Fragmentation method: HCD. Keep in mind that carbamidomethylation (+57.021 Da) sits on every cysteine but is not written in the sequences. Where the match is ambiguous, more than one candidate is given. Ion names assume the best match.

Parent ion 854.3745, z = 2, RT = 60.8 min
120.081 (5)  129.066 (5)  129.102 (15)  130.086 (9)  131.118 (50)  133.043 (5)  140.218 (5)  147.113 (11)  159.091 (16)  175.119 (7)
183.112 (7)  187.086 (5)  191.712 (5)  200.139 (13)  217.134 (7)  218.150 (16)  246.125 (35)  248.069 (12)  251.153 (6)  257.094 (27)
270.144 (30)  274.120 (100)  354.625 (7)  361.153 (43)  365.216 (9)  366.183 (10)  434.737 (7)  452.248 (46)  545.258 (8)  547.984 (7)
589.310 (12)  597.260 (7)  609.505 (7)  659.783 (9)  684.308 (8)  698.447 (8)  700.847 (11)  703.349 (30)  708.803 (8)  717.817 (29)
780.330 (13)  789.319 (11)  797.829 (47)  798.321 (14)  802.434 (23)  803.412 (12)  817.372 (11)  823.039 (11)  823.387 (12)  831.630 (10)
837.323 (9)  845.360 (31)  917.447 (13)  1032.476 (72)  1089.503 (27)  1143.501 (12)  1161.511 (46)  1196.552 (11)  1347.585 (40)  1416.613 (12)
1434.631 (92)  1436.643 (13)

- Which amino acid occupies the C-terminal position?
  K, that is, lysine.

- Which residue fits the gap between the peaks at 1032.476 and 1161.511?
  The residue mass of glutamate (E) is 129.043, which matches the gap of 129.035.

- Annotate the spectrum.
  147.11 = y1, 218.15 = y2, 365.22 = y3, 452.25 = y4, 589.31 = y5, 703.35 = y6, 917.45 = y8, 1032.48 = y9, 1161.51 = y10, 1347.59 = y11, 1434.63 = y12, 717.82 = y12++, 797.83 = y13++, 274.12 = b2, 361.15 = b3, 129.10 = y1-H2O, 130.09 = y1-NH3, 200.14 = y2-H2O, 1143.50 = y10-H2O, 1416.61 = y12-H2O, 708.80 = y12-H2O++, 789.32 = y13-NH3++, 246.13 = a2, 845.36 = parent-H2O++, 248.07 = internal CS, 120.08 = immonium F, 133.04 = immonium C(cam), 159.09 = immonium W

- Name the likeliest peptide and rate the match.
  ICSWEDDVNHSFAK
Confidence in the match: 99%
Runners-up: -

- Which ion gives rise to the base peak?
  Peak m/z 274.120 -> b2: the first 2 residues (IC), charge 1+.

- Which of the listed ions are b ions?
  b2 and b3.

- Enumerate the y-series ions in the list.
  y1, y2, y3, y4, y5, y6, y8, y9, y10, y11, y12 and y13.

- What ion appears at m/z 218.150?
  m/z 218.150 is labelled y2, which refers to the last 2 residues (AK), charge 1+.